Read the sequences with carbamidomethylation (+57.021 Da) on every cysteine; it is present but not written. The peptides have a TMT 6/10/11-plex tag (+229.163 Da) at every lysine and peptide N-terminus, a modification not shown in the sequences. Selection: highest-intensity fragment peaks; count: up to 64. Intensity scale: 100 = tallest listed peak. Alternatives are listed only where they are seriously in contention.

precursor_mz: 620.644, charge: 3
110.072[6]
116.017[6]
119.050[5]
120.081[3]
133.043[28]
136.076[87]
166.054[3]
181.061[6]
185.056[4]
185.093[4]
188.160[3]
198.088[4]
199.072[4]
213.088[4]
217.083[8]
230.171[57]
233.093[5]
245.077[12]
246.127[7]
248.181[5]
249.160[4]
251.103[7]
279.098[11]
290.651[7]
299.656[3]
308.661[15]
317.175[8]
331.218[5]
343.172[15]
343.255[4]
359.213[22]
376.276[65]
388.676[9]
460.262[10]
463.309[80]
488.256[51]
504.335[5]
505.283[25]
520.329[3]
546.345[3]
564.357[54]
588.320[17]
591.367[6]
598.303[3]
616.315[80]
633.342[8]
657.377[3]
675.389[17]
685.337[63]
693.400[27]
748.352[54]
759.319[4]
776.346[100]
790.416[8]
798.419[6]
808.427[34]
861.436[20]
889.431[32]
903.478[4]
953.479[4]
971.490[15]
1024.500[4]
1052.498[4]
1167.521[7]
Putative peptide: EEQCLYN[Deamidated]ETSK (prob. 0.99)
Modified residues: deamidation on N7 | Monoisotopic mass: 1858.9024 Da | Matched intensity: 78% | Backbone bonds with an ion: 10 of 10 | From protein: Mucin-4 (Muc4, Q8JZM8) | Position in protein: 3096-3106 | Protein's organism: Mus musculus | Order not fixed by the main ion series: none
Annotated peaks: {"776.346": "b_4", "136.076": "imm. Y", "616.315": "b_3", "463.309": "y_2", "376.276": "y_1", "230.171": "whole tag", "564.357": "y_3", "748.352": "a_4", "488.256": "b_2", "808.427": "y_5", "889.431": "b_5", "133.043": "imm. C(cam)", "693.400": "y_4", "359.213": "b_1", "861.436": "a_5", "588.320": "a_3", "675.389": "y_4-H2O", "971.490": "y_6", "245.077": "N[Deamidated]E internal", "279.098": "YN[Deamidated] internal", "460.262": "a_2", "217.083": "N[Deamidated]E-CO internal", "790.416": "y_5-H2O", "251.103": "YN[Deamidated]-CO internal", "1167.521": "b_7", "331.218": "a_1", "1052.498": "b_6", "759.319": "b_4-NH3", "953.479": "y_6-H2O", "1024.500": "a_6", "546.345": "y_3-H2O", "598.303": "b_3-H2O"}

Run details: Taxonomy: Mus musculus. Experimental condition: strain: C57BL/6J; material: pancreatic islets.